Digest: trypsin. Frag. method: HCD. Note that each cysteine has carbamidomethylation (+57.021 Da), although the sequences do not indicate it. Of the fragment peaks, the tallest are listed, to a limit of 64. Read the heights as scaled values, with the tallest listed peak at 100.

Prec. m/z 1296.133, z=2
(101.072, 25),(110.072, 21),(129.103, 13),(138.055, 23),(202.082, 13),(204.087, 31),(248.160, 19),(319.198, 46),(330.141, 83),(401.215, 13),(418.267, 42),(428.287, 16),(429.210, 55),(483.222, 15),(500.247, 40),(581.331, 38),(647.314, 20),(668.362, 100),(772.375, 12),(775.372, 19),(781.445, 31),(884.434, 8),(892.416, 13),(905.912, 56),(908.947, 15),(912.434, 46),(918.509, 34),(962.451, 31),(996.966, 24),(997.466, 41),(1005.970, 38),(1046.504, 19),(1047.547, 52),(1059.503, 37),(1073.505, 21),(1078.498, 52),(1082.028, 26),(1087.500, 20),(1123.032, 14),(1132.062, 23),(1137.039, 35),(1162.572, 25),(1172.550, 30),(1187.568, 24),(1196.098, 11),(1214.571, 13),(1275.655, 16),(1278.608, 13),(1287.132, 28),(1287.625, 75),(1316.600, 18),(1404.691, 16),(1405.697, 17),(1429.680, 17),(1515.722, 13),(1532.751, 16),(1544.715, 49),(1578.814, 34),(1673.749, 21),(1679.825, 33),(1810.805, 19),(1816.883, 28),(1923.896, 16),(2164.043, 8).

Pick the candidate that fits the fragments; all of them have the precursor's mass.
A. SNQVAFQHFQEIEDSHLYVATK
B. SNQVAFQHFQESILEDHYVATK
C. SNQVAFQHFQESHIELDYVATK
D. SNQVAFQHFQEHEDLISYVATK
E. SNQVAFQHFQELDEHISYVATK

Chosen: E (SNQVAFQHFQELDEHISYVATK). b and y ions matched to peaks: 30 for A, 27 for B, 26 for C, 32 for D and 38 for E.

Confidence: high
Interpreted peaks: y6 668.362 | b3 330.141 | parent-NH3++ 1287.625 | b15++ 905.912 | b4 429.210 | y9 1047.547 | b18-H2O++ 1078.498 | b13 1544.715 | b8 912.434 | y3 319.198 | y4 418.267 | b17-NH3++ 997.466 | b5 500.247 | b17++ 1005.970 | y5 581.331 | b9 1059.503 | b19++ 1137.039 | y8 918.509 | y14 1679.825 | y7 781.445 | b16++ 962.451 | b20++ 1172.550 | y15 1816.883 | parent-H2O++ 1287.132 | y18++ 1082.028 | Imm-Q 101.072 | y10 1162.572 | b10 1187.568 | b17-H2O++ 996.966 | Imm-H 110.072 | y18-NH3++ 1073.505 | b14 1673.749 | b18++ 1087.500 | b6 647.314 | b7 775.372 | b15 1810.805 | y2 248.160 | y17++ 1046.504 | b11 1316.600 | y12 isotope 1405.697 | b12 1429.680 | y12 1404.691 | y13 1532.751 | b16 1923.896 | y11 1275.655 | b5-NH3 483.222 | y15++ 908.947 | y1-H2O 129.103 | y13-NH3 1515.722 | b21-NH3++ 1214.571 | b2 202.082 | a4 401.215 | a8 884.434